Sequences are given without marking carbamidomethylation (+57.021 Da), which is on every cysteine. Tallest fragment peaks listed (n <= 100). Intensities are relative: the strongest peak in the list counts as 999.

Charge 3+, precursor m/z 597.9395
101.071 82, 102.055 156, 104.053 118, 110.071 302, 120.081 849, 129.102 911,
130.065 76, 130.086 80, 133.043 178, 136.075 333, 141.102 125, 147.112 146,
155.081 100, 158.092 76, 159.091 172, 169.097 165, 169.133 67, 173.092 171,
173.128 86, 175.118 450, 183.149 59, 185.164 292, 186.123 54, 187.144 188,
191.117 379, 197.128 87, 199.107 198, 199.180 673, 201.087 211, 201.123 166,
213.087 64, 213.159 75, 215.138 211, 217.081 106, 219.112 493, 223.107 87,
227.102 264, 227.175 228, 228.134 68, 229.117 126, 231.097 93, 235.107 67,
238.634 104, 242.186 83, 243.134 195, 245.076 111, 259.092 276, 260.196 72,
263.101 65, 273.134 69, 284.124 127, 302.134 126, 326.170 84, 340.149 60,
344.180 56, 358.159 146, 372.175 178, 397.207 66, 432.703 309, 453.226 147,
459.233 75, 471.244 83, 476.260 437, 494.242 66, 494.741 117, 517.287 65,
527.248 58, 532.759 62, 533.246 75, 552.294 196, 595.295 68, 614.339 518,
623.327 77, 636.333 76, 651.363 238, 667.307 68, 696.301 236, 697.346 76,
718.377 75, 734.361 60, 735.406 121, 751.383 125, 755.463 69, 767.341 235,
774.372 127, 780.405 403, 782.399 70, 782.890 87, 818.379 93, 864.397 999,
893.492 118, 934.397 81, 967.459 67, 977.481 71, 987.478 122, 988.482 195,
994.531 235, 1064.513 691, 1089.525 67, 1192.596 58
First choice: EDILINCCCPGWVR (90%)
Modifications: only the fixed ones
Calculated monoisotopic mass: 1790.7902 Da
Cleavages seen: 8 of 13
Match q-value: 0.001
Protein match: carbonyl reductase (NADPH) (LOC116298141, A0A6P8I3G2)
Order not fixed by the main ion series: E1-D2, I5-C7, G11-V13
Marked peaks: 102.055 a1, 133.043 imm. C(cam), 158.092 y1-NH3, 159.091 imm. W, 175.118 y1, 217.081 a2, 245.076 b2, 340.149 b3-H2O, 358.159 b3, 471.244 b4, 517.287 y4, 614.339 y5, 774.372 y6, 934.397 y7
Probably mixed in: LLEEIKPTDQFPGFR, 3+, precursor 597.32. Ions: 227.175 b2, 476.260 y4, 623.327 y5, 751.383 y6, 967.459 y8, 1064.513 y9

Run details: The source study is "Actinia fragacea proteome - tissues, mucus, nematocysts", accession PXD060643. The sample comes from Actinia fragacea. Conditions of this sample: material: nematocysts; extract: SDT buffer protein extract, trypsin digest. Enzyme used for proteolysis: trypsin. The mass spectrometer used for acquisition was Q Exactive HF.